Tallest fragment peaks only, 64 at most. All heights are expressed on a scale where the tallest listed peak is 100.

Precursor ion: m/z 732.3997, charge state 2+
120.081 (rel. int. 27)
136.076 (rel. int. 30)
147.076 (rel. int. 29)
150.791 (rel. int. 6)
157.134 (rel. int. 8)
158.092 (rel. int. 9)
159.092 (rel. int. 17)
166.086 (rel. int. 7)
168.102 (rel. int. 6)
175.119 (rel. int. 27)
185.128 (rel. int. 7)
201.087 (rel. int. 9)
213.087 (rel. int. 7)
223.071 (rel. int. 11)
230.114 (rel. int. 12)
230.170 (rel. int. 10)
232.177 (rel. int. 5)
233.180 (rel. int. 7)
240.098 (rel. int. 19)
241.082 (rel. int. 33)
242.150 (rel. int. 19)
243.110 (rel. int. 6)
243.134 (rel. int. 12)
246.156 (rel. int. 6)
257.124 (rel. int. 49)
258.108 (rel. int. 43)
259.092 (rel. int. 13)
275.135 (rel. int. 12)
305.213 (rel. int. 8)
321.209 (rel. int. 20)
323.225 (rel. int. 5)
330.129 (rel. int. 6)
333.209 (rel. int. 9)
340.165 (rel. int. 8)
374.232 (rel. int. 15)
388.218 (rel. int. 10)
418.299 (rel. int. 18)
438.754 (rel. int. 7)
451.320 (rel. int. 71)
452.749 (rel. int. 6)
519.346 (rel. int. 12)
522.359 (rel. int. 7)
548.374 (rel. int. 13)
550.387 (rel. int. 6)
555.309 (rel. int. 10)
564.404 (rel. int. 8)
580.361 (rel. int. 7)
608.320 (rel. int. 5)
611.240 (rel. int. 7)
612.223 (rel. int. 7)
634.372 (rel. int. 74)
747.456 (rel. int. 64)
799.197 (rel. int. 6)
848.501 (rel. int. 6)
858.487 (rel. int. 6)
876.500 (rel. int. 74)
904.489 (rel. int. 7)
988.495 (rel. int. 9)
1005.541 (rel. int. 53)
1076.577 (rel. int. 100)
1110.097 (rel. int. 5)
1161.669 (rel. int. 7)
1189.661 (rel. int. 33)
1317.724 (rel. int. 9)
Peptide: [TMTpro]-LTDLEEALQQ, very strong
PTMs: a TMTpro tag on the N-terminus
Precursor error: +0.6 ppm
Explained intensity: 61%
Bonds covered: 9 of 9
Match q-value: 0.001
Source protein: Keratin, type II cytoskeletal 2 epidermal (Krt2, Q3TTY5)
Residues: 463-472
Order not fixed by the main ion series: none
Identified fragments:
147.08 y1+
275.14 y2+
388.22 y3+
418.30 b1+
519.35 b2+
634.37 b3+
747.46 b4+
876.50 b5+
1005.54 b6+
1076.58 b7+
1189.66 b8+
1317.72 b9+
257.12 y2-H2O+
258.11 y2-NH3+
858.49 b5-H2O+
848.50 a5+
1161.67 a8+
157.13 internal AL-CO
185.13 internal AL
201.09 internal EA
241.08 internal EE-H2O
242.15 internal LQ
243.13 internal LE
259.09 internal EE
330.13 internal EEA
305.21 intact tag

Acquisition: The sample was obtained from Mus musculus. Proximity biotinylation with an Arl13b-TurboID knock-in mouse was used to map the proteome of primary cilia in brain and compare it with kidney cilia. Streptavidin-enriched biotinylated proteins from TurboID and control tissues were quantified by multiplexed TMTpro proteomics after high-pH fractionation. Experimental condition: extract: streptavidin-enriched biotinylated proteins; fraction: fraction 2. The enzyme used for digestion was trypsin. Fragmented using HCD.